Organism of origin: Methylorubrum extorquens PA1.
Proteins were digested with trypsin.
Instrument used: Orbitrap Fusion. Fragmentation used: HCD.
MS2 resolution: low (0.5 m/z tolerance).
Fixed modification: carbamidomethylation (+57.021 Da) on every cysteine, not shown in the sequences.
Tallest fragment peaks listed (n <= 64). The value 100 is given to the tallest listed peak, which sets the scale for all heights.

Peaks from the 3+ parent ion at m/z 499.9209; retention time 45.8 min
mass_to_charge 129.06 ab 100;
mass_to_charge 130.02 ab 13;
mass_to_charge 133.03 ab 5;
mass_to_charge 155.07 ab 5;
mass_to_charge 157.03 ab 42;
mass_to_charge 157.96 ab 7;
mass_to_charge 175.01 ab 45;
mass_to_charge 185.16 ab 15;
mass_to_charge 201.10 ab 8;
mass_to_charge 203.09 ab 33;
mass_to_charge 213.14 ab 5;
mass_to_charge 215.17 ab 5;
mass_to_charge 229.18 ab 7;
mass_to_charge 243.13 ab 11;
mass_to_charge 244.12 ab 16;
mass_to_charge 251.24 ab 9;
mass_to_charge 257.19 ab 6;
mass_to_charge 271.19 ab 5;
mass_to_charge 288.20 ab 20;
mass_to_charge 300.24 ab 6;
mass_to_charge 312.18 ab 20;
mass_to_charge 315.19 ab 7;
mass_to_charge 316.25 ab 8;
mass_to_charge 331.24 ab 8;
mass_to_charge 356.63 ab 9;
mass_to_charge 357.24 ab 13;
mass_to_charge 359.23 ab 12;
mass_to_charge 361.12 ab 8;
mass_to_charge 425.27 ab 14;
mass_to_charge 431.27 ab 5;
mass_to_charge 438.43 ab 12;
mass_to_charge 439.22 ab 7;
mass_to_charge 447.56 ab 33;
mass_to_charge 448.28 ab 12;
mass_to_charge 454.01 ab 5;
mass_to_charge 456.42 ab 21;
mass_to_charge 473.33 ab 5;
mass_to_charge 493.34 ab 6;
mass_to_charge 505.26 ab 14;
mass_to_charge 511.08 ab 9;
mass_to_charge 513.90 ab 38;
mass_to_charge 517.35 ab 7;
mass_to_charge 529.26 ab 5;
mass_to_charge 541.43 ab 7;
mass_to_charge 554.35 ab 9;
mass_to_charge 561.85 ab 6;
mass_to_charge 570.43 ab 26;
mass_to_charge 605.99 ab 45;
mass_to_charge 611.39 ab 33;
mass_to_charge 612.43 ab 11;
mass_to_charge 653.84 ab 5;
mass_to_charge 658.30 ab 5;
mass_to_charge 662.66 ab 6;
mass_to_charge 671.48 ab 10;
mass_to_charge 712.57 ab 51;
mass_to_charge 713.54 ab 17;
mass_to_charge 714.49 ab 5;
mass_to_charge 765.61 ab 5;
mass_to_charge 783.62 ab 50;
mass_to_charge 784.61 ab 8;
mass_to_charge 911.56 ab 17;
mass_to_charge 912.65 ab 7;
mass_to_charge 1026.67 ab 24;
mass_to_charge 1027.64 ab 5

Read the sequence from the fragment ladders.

A neutral mass of 1496.741 Da follows from the precursor at m/z 499.9209 with charge 3+.

Here is the y series, read from the C-terminus and starting from water plus a proton (19.018):
y1 175.01: +155.99 = R
y2 312.18: +137.17 = H
y3 425.27: +113.09 = L/I
y4 554.35: +129.08 = E
y5 611.39: +57.04 = G
y6 712.57: +101.18 = T
y7 783.62: +71.05 = A
y8 911.56: +127.94 = K/Q
y9 1026.67: +115.11 = D
MH+ exceeds the last y ion by 471.08, corresponding to a gap, not read here

b ladder from the N-terminus, baseline proton = 1.007:
b? 288.20: +287.19 = a gap that fits M + R, or T + W (order open)
b? 359.23: +71.03 = A

b 359.23 plus y 1026.67 differs from the neutral mass plus two protons by 112.86 = L/I

These singly charged ions give only part of the sequence: [gap 287.19]ALD(K/Q)ATGELHR. Any L could be I.

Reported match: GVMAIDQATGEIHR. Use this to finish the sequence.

287.19 = GVM (calculated 287.130)
The whole peptide comes to 1496.741 Da, against 1496.741 measured.

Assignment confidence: almost certain
Matched peaks: a2 129.06; y1 175.01; y3++ 213.14; b3 288.20; y2 312.18; a4 331.24; b4 359.23; y3 425.27; y8++ 456.42; y9++ 513.90; y4 554.35; y10++ 570.43; y11++ 605.99; y5 611.39; y5 iso1 612.43; y12++ 671.48; y6 712.57; y6 iso1 713.54; y7 783.62; y7 iso1 784.61; y8 911.56; y8 iso1 912.65; y9 1026.67; y9 iso1 1027.64